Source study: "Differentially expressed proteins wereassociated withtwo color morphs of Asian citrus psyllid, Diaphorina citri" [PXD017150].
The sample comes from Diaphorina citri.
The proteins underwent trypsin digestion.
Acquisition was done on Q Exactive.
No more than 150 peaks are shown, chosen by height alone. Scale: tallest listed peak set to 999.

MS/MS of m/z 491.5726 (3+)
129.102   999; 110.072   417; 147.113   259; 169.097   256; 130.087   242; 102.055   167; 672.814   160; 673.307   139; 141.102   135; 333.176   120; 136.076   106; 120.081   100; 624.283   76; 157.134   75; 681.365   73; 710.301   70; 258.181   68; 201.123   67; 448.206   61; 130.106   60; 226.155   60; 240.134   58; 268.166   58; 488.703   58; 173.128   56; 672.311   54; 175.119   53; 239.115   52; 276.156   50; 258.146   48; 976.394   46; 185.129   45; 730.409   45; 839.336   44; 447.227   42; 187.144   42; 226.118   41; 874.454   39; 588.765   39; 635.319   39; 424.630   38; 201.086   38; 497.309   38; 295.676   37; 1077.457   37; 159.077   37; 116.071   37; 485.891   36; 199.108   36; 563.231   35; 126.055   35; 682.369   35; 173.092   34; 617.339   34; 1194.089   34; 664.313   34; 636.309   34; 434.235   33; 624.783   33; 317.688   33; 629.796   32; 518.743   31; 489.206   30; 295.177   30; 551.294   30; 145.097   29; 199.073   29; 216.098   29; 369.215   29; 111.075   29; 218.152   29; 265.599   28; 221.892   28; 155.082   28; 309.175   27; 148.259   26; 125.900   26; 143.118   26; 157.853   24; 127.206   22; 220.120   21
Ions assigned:
| m/z | ion |
|---|---|
| 102.055 | imm. E |
| 110.072 | imm. H |
| 111.075 | imm. H 13C |
| 120.081 | imm. F |
| 129.102 | y1-H2O |
| 130.087 | y1-NH3 |
| 130.106 | y1-H2O 13C |
| 147.113 | y1 |
| 226.155 | b2 |
| 258.146 | y2-H2O |
| 268.166 | int(PAV) |
| 276.156 | y2 |
| 309.175 | b6-NH3^2+ |
| 317.688 | b6^2+ |
| 333.176 | y3 |
| 369.215 | int(PAVT) |
| 447.227 | b8-NH3^2+ |
| 448.206 | y4 |
| 485.891 | parent-NH3^3+ |
| 488.703 | y8^2+ |
| 489.206 | y8^2+ 13C |
| 497.309 | b5 |
| 563.231 | y5 |
| 588.765 | y10^2+ |
| 617.339 | b6-NH3 |
| 624.283 | y11^2+ |
| 624.783 | y11^2+ 13C |
| 635.319 | int(PAVTHE) |
| 672.814 | y12^2+ |
| 710.301 | y6 |
| 839.336 | y7 |
| 976.394 | y8 |
| 1077.457 | y9 |
Peptide call: KPAVTHEFDN[Deamidated]GEK, 99%
Modifications: deamidation on N10
Elemental formula: C64H97N17O23
Calculated mass: 1471.6943 Da
Explained intensity: 60%
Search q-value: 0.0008
Taxon: Diaphorina citri
Precursor neutral mass: 1471.696 Da